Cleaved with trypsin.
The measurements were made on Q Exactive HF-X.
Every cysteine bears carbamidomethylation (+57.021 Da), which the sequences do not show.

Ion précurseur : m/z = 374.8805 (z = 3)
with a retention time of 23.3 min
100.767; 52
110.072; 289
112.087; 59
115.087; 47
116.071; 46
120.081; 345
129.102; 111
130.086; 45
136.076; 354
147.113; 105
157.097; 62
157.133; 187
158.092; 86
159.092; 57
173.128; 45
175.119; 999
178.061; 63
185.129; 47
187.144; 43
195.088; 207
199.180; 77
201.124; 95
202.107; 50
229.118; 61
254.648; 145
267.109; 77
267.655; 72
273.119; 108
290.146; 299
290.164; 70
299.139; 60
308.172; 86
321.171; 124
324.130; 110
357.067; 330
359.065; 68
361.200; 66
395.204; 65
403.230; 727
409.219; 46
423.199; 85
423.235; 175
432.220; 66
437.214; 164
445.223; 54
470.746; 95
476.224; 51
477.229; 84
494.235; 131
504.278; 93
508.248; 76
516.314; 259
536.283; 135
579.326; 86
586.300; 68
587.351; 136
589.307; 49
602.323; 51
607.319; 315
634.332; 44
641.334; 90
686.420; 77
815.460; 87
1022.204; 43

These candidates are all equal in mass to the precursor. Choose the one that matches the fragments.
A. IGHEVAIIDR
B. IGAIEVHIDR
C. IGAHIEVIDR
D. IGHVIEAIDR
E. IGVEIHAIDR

A
b and y ions with a match: 11 for A, 3 for B, 3 for C, 5 for D and 3 for E.

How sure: confident, 99%
Fragment ions:
175.119,y1
403.230,y3
607.319,b6
290.146,y2
110.072,H immonium
516.314,y4
195.088,internal-GH
157.133,internal-AI-CO
437.214,b4
587.351,y5
536.283,b5
324.130,internal-GHE
273.119,y2-NH3
201.124,internal-EV-CO
815.460,y7
308.172,b3
579.326,a6
158.092,y1-NH3
423.199,internal-GHEV
686.420,y6
267.109,internal-HE
290.164,b3-H2O
229.118,internal-EV
112.087,R-NH3 immonium
589.307,b6-H2O
185.129,internal-AI
409.219,a4